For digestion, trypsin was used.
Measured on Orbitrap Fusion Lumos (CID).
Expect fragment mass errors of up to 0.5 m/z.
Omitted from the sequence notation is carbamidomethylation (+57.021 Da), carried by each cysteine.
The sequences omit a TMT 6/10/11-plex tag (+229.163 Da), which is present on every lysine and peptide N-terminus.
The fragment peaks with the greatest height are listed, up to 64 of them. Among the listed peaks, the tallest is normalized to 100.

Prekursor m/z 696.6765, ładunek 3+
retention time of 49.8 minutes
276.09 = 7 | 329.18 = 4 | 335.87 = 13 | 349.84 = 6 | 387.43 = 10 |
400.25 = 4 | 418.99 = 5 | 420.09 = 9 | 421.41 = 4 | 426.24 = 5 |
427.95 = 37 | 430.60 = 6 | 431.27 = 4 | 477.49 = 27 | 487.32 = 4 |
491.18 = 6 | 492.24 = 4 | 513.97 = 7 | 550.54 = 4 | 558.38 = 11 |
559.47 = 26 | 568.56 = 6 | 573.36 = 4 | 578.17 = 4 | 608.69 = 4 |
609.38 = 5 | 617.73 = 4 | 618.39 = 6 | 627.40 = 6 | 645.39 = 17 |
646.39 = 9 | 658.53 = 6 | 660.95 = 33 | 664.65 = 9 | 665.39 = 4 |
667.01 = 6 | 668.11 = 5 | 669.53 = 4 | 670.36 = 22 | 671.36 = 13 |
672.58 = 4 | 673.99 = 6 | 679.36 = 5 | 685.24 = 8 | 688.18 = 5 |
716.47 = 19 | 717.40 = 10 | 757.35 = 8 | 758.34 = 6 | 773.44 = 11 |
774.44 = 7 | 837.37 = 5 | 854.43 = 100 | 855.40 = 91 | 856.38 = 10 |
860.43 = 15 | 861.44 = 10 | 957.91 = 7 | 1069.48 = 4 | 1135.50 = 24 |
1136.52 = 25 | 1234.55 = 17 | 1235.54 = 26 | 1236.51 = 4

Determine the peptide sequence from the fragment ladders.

Neutral mass 2087.008 Da (precursor m/z 696.6765, 3+).

We read the y series from the C-terminus, starting from water plus a proton (19.018):
y? 426.24: +407.22 = a stretch that the mass alone does not identify
y? 573.36: +147.12 = F
y? 670.36: +97.00 = P
y? 757.35: +86.99 = S
y? 854.43: +97.08 = P
Last y -> MH+ (whole peptide): 1233.58 = a stretch that the mass alone does not identify

b ions read from the N-terminal end; the starting point is a proton (1.007):
b1 329.18: +328.17 = V with the terminal +229.16
b2 400.25: +71.07 = A
b3 487.32: +87.07 = S
b4 558.38: +71.06 = A
b5 645.39: +87.01 = S
b6 716.47: +71.08 = A
b7 773.44: +56.97 = G
b8 860.43: +86.99 = S
b10 1135.50: +275.07 = a gap consistent with C(+57.02) + D, or F + Q, or M(+15.99) + Q
b11 1234.55: +99.05 = V

The steps fix VASASAGS(275.07 Da)VPSPF(407.22 Da), where a mass stands for residues that they leave open.

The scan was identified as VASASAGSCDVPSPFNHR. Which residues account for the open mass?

275.07 = C[Carbamidomethyl]D (calculated 275.058)
407.22 = NHR (calculated 407.203)
Peptide mass: 2087.006 Da (calculated).

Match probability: 0.99
Explained peaks: 426.24 y3, 573.36 y4, 670.36 y5, 335.87 y5^2, 757.35 y6, 854.43 y7, 427.95 y7^2, 477.49 y8^2, 658.53 y11^2, 329.18 b1, 400.25 b2, 487.32 b3, 558.38 b4, 645.39 b5, 716.47 b6, 773.44 b7, 387.43 b7^2, 860.43 b8, 1135.50 b10, 1234.55 b11, 837.37 y7-NH3, 627.40 b5-H2O, 559.47 b10-H2O^2, 646.39 b5+i, 717.40 b6+i, 861.44 b8+i